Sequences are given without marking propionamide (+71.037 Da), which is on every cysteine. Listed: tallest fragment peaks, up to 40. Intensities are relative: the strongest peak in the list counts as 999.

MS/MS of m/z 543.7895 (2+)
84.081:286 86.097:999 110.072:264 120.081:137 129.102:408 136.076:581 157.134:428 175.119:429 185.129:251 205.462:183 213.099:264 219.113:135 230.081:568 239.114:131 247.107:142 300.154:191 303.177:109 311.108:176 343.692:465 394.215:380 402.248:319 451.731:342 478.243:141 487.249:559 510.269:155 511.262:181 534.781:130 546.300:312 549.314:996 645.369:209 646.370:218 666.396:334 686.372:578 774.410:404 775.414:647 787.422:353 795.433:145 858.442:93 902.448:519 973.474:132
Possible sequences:
1) LADTHFVQR (99%)
Modifications: none; Elemental formula: C48H75N15O14; Matched intensity: 59%; Bonds covered: 8 of 8; Protein match: DNA-directed RNA polymerase III subunit RPC3 (POLR3C, Q9BUI4); Position in protein: 151-159; Neutral mass: 1085.564 Da
Ion assignments: 86.097 -> imm L/I, 549.314 -> y4, 686.372 -> y5, 487.249 -> y8^2, 902.448 -> y7, 343.692 -> y5^2, 175.119 -> y1, 157.134 -> a2, 394.215 -> y6^2, 787.422 -> y6, 451.731 -> y7^2, 402.248 -> y3, 110.072 -> imm H, 185.129 -> b2, 300.154 -> b3, 478.243 -> y8-H2O^2, 120.081 -> imm F, 973.474 -> y8, 239.114 -> internal TH, 534.781 -> precursor-H2O^2, 303.177 -> y2

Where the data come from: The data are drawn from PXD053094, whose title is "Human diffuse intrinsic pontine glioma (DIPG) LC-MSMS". Species: Homo sapiens. Recorded for this sample: material: anti-Flag immunoprecipitate from whole-cell lysate; extract: Flag affinity pull-down, SDS-PAGE gel bands. Protease: trypsin. Acquisition: HCD on Q Exactive HF.